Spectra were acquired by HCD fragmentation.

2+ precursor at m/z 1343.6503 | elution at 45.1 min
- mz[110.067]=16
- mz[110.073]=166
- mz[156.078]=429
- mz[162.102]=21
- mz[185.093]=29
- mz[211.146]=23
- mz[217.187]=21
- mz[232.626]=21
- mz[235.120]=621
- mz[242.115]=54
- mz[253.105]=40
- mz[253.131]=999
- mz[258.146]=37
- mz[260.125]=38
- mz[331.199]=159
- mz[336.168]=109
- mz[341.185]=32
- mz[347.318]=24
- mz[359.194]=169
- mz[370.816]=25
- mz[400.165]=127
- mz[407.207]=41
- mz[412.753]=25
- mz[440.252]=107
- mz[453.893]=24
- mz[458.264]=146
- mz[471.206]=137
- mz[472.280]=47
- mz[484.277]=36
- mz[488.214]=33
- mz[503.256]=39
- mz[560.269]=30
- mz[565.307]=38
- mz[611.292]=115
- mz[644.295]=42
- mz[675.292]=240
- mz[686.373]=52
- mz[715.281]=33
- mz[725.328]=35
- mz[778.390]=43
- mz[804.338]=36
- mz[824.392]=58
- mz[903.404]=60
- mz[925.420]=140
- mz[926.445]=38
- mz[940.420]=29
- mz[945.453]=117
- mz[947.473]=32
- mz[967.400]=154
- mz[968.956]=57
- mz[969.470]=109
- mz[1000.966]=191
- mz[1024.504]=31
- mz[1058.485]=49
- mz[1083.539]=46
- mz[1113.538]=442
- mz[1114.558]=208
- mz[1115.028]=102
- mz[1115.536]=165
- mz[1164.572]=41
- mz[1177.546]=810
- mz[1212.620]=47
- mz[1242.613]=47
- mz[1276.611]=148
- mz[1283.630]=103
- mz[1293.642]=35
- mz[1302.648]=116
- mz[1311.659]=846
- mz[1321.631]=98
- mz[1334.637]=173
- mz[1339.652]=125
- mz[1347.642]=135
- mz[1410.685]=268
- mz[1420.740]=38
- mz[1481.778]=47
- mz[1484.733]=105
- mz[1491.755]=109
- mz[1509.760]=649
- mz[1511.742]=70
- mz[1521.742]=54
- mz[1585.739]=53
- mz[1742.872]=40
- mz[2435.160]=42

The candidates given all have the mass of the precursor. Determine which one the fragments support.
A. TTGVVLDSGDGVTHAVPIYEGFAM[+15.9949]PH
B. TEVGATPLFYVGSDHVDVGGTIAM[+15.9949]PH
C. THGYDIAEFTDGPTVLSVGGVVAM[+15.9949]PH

A fits best. b and y ion matches: 24 for A, 5 for B and 6 for C.

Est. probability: 0.99
Ions assigned:
y2 253.131
a14 1311.659
y10 1177.546
b16 1509.760
y2-H2O 235.120
y10-CH4SO 1113.538
y1 156.078
b15 1410.685
y6 675.292
y19++ 1000.966
p-H2O++ 1334.637
b4 359.194
H immonium 110.073
y21++ isotope 1115.536
a4 331.199
y8 967.400
y11 1276.611
b5 458.264
y4 471.206
y12 1347.642
y3 400.165
b14 1339.652
b10 945.453
y6-CH4SO 611.292
b16-H2O 1491.755
y3-CH4SO 336.168
b5-H2O 440.252
y21++ 1115.028
b14-H2O 1321.631
y8-CH4SO 903.404
b3-H2O 242.115
y14 1585.739
b7 686.373
y20++ 1058.485
y24++ 1242.613
b12-H2O 1083.539
y22++ 1164.572
y4-CH4SO 407.207
internal PIYE 503.256
b3 260.125
internal TGV 258.146
y7 804.338
b4-H2O 341.185
b2-H2O 185.093
internal PI 211.146